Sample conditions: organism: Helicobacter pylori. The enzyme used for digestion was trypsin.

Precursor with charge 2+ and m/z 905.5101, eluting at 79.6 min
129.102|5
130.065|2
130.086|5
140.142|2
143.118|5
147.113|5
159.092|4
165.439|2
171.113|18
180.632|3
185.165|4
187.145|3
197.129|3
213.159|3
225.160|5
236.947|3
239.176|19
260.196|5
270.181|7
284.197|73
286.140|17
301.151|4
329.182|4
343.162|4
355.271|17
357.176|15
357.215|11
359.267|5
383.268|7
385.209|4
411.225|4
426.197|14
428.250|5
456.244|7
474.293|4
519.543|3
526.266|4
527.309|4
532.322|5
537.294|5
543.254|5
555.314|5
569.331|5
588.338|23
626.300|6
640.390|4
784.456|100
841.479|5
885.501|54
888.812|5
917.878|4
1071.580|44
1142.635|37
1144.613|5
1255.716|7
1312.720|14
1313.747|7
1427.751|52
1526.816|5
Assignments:
784.456: y8
284.197: b3
885.501: y9
1427.751: y14
1071.580: y10
1142.635: y11
588.338: y6
171.113: b2
286.140: int. N(deam)GL
355.271: a4
357.176: int. N(deam)GLA
426.197: int. PVGGD
1312.720: y13
270.181: int. GIV
1255.716: y12
383.268: b4
359.267: y3
1526.816: y15
260.196: y2
147.113: y1
129.102: y1-H2O
555.314: b6
143.118: a2
537.294: b6-H2O
130.086: y1-NH3
185.165: int. IV-CO
159.092: imm. W
385.209: int. GIVN(deam)
474.293: y4
197.129: int. PV
213.159: int. IV
Interpretation: IGIVN(deam)GLAWTPVGGDVLK (prob. 0.99)
Modified residues: deamidation on N5
Elemental formula: C84H136N20O24
Theoretical neutral mass: 1809.0036 Da
Precursor mass error: +1.1 ppm
Backbone bonds with an ion: 14 of 17
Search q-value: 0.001
Source protein: Lon protease (lon, P55995)
Residues: 639-656
Species: Helicobacter pylori